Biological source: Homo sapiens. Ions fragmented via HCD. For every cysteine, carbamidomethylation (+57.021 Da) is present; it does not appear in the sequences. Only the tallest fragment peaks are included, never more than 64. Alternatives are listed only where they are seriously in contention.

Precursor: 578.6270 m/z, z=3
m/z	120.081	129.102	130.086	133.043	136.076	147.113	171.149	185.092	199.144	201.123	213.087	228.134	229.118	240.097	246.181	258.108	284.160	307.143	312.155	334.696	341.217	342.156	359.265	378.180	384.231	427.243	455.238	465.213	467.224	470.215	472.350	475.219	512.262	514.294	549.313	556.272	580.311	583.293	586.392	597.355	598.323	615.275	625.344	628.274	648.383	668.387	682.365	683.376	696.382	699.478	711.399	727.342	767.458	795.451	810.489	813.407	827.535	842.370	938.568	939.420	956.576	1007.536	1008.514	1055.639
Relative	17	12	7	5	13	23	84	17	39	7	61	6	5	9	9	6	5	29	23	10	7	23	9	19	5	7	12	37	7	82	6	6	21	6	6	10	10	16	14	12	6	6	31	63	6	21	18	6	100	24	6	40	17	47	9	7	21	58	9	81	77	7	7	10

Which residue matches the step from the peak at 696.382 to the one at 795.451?
The step is 99.069; valine (V) has residue mass 99.068 and matches it.

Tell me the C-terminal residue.
Lysine (K)

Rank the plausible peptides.
1. FGHIGIAVPDVYSACK (confidence 99%)

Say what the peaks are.
147.113 y1; 307.143 y2; 378.180 y3; 465.213 y4; 628.274 y5; 727.342 y6; 842.370 y7; 939.420 y8; 470.215 y8(2+); 342.156 b3; 455.238 b4; 512.262 b5; 625.344 b6; 696.382 b7; 795.451 b8; 1007.536 b10; 129.102 y1-H2O; 130.086 y1-NH3; 427.243 a4; 668.387 a7; 767.458 a8; 185.092 int PD-CO; 213.087 int PD; 312.155 int VPD; 341.217 int GIAV; 475.219 int PDVY; 120.081 Imm-F; 133.043 Imm-C(cam); 136.076 Imm-Y
Probable second peptide in the scan: VVEQLNLLVK (2+, m/z 577.86): 199.144 b2; 246.181 y2; 359.265 y3; 472.350 y4; 586.392 y5; 683.376 b6; 699.478 y6; 827.535 y7; 956.576 y8; 1055.639 y9